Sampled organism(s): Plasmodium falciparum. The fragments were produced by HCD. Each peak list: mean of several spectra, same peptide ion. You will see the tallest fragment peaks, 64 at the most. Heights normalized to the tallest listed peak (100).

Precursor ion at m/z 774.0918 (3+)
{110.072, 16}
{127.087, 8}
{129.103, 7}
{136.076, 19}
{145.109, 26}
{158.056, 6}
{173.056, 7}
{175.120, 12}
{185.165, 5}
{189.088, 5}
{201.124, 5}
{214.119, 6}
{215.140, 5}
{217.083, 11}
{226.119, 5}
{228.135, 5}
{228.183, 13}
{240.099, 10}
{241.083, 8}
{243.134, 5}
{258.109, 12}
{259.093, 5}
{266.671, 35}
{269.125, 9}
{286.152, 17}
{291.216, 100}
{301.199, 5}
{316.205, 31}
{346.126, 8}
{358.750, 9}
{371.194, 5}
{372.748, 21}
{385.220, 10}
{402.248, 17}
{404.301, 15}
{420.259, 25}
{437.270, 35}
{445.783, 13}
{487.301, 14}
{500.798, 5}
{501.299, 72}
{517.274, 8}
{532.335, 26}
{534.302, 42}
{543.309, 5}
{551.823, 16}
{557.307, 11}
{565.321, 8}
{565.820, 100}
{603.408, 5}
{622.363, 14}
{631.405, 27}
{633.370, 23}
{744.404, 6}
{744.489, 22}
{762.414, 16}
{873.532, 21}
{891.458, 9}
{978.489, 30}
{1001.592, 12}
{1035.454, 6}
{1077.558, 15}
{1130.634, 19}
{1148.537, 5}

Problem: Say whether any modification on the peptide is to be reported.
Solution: Yes, namely an iTRAQ 4-plex tag on the N-terminus, an iTRAQ 4-plex tag on K1 and an iTRAQ 4-plex tag on K16.

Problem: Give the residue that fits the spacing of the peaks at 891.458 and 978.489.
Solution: Here the gap is 87.031, a match for serine (S) with its residue mass of 87.032.

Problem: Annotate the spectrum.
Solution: 291.216 y1 | 420.259 y2 | 534.302 y3 | 633.370 y4 | 762.414 y5 | 891.458 y6 | 978.489 y7 | 1077.558 y8 | 532.335 b2 | 266.671 b2++ | 631.405 b3 | 316.205 b3++ | 744.489 b4 | 372.748 b4++ | 873.532 b5 | 437.270 b5++ | 1001.592 b6 | 501.299 b6++ | 1130.634 b7 | 565.820 b7++ | 622.363 b8++ | 402.248 y2-H2O | 517.274 y3-NH3 | 744.404 y5-H2O | 557.307 b7-NH3++ | 603.408 a3 | 189.088 int. SE-CO | 214.119 int. VN | 215.140 int. IE-CO | 217.083 int. SE | 240.099 int. EQ-H2O | 241.083 int. EE-H2O | 243.134 int. IE | 258.109 int. EQ | 259.093 int. EE | 346.126 int. SEE | 371.194 int. IEQ | 145.109 tag ion

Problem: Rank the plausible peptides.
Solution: (itraq4)-K(itraq4)DVIEQEIVSEEVNEK(itraq4) (prob. 99%)

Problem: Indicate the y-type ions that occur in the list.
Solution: y1, y2, y3, y4, y5, y6, y7 and y8.